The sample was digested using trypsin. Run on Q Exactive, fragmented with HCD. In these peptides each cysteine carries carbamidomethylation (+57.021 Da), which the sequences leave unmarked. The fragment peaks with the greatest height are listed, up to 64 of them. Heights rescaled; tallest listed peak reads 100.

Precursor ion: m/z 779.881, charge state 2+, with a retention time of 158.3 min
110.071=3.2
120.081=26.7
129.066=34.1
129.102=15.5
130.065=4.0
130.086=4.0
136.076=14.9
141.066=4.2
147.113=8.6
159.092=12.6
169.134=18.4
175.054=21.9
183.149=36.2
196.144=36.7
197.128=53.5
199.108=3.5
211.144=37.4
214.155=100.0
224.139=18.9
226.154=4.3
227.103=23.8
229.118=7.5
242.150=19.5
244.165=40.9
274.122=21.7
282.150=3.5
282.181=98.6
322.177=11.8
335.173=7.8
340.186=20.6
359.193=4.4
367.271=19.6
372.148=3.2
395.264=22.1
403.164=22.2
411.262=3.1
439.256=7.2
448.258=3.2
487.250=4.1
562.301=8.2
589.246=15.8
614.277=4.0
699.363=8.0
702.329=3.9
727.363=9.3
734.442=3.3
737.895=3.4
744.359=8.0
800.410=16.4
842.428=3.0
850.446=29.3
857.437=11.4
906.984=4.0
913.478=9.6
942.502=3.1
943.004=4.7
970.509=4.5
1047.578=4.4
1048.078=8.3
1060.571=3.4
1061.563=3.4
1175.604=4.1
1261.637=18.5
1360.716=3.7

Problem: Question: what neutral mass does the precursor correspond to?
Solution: The calculation (m/z − 1.00728) × 2 returns 1557.747 Da.

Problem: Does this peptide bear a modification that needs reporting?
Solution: Yes, the peptide bears carbamylation on the N-terminus.

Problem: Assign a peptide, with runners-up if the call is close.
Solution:
- [+43.0058]-MVEWLLEQGADPK, 90%

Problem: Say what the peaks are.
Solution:
mz,ion
147.113,y1 +K
244.165,y2 +P
359.193,y3 +D
487.250,y5 +GA
744.359,y7 +EQ
857.437,y8 +L
175.054,b1 +[+43.0058]-M
274.122,b2 +V
403.164,b3 +E
589.246,b4 +W
702.329,b5 +L
129.102,y1-H2O
130.086,y1-NH3
226.154,y2-H2O
159.092,imm W

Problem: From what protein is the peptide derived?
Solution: Myotrophin (NEMVEDRAFT_v1g242297, A7S233), residues 82 to 94.

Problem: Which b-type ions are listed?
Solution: b1, b2, b3, b4 and b5.